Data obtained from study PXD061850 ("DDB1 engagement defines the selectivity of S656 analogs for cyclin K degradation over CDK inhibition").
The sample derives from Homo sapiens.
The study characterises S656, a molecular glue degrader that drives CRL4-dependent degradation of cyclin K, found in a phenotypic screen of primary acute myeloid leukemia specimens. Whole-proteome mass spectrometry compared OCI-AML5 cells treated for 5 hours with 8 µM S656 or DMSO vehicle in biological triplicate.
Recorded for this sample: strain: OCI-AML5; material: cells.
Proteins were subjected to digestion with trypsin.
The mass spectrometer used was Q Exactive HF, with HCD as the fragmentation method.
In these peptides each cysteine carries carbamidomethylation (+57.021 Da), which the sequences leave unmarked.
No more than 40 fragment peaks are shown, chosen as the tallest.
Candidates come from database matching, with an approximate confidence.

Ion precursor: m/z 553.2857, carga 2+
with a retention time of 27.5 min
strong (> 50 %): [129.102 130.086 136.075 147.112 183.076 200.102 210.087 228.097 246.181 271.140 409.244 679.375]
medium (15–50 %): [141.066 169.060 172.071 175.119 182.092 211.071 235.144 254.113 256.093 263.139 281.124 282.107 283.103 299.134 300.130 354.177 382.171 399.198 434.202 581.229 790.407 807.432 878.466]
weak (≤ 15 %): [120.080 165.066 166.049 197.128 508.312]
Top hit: (+26)-NSAQGNVYVK, probability 0.80
Observed mass: 1104.557 Da
Fragment matches: 129.102 y1-18 | 130.086 y1-17 | 136.075 imm(Y) | 141.066 b1 | 147.112 y1 | 172.071 int GN | 200.102 a2 | 210.087 b2-18 | 211.071 b2-17 | 228.097 b2 | 235.144 int VY-28 | 246.181 y2 | 263.139 int VY | 271.140 a3 | 281.124 b3-18 | 282.107 b3-17 | 299.134 b3 | 300.130 int QGN | 399.198 int QGNV | 409.244 y3 | 434.202 int GNVY | 508.312 y4 | 581.229 b6-17 | 679.375 y6 | 790.407 y7-17 | 807.432 y7 | 878.466 y8